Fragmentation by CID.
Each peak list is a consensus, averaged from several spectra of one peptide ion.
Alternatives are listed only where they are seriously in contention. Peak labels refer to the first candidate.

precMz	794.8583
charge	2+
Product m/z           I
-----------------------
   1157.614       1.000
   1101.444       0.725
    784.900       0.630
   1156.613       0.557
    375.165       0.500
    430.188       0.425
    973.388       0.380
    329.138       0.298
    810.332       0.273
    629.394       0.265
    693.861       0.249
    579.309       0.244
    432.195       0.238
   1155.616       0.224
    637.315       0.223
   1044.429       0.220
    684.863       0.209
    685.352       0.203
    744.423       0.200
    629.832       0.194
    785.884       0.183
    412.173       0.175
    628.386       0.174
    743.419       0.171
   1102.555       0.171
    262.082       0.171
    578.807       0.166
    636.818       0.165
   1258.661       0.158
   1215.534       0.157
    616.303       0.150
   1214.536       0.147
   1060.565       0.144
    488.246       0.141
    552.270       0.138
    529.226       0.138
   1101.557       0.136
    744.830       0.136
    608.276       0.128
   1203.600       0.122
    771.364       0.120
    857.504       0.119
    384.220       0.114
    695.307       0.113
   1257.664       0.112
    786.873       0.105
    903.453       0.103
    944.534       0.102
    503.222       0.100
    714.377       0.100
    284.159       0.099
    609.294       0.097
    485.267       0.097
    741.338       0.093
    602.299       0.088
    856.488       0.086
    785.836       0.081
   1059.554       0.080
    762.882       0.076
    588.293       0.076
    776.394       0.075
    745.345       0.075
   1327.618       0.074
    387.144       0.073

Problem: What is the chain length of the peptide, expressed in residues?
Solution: Peptide length = 14 residues.

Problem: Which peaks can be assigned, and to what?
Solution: 608.276 y5, 695.307 y6, 810.332 y7, 973.388 y8, 1044.429 y9, 1101.444 y10, 1214.536 y11, 1327.618 y12, 262.082 b2, 375.165 b3, 488.246 b4, 616.303 b6, 785.836 precursor-H2O²⁺, 1215.534 y11+i

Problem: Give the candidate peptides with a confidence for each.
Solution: TC(cam)LLGAYDSQSSMR, 99%

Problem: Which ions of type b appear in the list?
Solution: b2, b3, b4 and b6.

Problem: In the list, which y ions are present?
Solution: y5, y6, y7, y8, y9, y10, y11 and y12.